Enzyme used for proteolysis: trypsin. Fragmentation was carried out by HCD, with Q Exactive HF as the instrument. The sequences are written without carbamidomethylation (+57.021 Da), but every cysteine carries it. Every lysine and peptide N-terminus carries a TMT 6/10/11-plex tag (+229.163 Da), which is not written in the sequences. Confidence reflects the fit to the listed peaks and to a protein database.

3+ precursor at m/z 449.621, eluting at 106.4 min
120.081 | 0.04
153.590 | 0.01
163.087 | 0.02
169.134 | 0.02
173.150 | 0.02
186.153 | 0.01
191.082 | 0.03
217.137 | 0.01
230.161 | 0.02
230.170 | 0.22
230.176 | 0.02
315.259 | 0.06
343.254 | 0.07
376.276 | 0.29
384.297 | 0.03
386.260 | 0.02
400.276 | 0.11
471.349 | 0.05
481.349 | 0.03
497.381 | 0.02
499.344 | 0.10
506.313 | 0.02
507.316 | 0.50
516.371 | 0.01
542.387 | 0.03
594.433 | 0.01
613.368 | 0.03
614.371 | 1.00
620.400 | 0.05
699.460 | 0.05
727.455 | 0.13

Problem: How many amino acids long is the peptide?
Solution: Residues: 8.

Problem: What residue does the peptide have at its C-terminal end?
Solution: Lysine (K)

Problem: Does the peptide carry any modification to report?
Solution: No, there is none to report.

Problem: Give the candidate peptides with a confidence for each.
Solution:
1. IGVDLIMK (99%)

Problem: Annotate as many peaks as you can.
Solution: 230.170 [whole tag]; 315.259 [a1]; 343.254 [b1]; 376.276 [y1]; 400.276 [b2]; 471.349 [a3]; 499.344 [b3]; 507.316 [y2]; 614.371 [b4]; 620.400 [y3]; 699.460 [a5]; 727.455 [b5]

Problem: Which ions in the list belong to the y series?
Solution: y1, y2 and y3.

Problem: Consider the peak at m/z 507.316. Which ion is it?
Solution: The annotation at m/z 507.316 is y2, which stands for the last 2 residues (MK), charge 1+.